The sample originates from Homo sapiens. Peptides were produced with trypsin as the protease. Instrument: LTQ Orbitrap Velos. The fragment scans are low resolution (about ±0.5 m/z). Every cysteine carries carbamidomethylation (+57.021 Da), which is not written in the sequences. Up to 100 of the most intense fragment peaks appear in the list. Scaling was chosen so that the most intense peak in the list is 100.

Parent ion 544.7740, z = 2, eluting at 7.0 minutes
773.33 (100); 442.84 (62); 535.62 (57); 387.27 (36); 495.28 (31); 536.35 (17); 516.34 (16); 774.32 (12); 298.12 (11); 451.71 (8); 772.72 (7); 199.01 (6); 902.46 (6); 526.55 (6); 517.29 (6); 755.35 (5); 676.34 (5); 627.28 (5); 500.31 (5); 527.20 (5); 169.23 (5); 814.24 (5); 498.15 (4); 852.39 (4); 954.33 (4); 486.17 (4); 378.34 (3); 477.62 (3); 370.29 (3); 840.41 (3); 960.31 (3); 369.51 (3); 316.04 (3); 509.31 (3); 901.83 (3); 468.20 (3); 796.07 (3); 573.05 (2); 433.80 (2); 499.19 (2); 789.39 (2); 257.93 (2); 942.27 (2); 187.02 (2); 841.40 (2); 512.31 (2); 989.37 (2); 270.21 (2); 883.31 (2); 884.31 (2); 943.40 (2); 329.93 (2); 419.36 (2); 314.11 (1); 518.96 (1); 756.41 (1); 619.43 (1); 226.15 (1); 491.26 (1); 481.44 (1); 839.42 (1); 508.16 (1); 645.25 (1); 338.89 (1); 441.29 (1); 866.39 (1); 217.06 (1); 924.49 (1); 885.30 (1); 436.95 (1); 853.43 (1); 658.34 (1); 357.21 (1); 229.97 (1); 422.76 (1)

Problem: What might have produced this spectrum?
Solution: VSEPCPGSKK (confidence 0.99)

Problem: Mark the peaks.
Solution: 169.23 = b2-H2O, 187.02 = b2, 298.12 = b3-H2O, 316.04 = b3, 387.27 = y7(2+), 442.84 = y8-H2O(2+), 451.71 = y8(2+), 495.28 = y9(2+), 516.34 = y5, 517.29 = y5+i, 535.62 = parent-H2O(2+), 676.34 = y6, 755.35 = y7-H2O, 773.33 = y7, 774.32 = y7+i, 814.24 = b8, 902.46 = y8

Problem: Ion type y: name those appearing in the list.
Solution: y5, y6, y7, y8 and y9.

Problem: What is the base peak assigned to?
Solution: mz=773.33; ion=y7; description=the last 7 residues (PCPGSKK), charge 1+

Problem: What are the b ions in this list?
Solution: b2, b3 and b8.